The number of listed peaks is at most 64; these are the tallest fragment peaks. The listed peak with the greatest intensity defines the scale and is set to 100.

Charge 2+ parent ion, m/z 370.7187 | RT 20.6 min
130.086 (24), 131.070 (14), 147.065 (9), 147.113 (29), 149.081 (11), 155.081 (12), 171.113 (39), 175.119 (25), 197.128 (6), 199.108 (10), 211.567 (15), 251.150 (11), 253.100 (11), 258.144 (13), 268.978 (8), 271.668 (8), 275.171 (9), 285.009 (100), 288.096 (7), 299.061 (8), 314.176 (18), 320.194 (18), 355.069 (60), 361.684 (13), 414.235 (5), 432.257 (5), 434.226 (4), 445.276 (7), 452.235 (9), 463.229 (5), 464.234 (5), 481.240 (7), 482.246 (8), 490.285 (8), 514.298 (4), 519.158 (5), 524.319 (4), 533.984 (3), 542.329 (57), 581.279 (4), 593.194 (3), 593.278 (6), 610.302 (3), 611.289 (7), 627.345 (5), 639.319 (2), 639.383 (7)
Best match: TPPGIQK - 0.98
Modifications: none
Molecular formula: C33H57N9O10
Protein match: BCL-6 corepressor (Bcor, Q8CGN4)
Organism: Mus musculus
Neutral mass: 739.423 Da
Residues whose order the peaks leave open: G4-I5
Identified fragments:
130.086  y1-NH3
147.113  y1
171.113  a2
199.108  b2
258.144  y2-NH3
271.668  y5^2
275.171  y2
320.194  y6^2
445.276  y4
542.329  y5
639.383  y6

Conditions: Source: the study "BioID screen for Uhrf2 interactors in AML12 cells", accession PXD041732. This one is from Mus musculus. The study asks which proteins interact with the ubiquitin ligase Uhrf2 in hepatocytes, since Uhrf2 regulates liver regeneration. AML12 cells with doxycycline-inducible Uhrf2-BioID were biotin-labelled, some also treated with the proteasome inhibitor MG-132, and biotinylated proteins were pulled down with streptavidin for mass spectrometry. Cells lysed in BioID buffer; biotinylated proteins captured on streptavidin Dynabeads, washed, on-bead trypsin digestion overnight; peptides in 3% acetonitrile/0.1% formic acid analysed by LC-MS/MS on a Q Exactive HF. Protease for the digest: trypsin. Recorded on Q Exactive HF.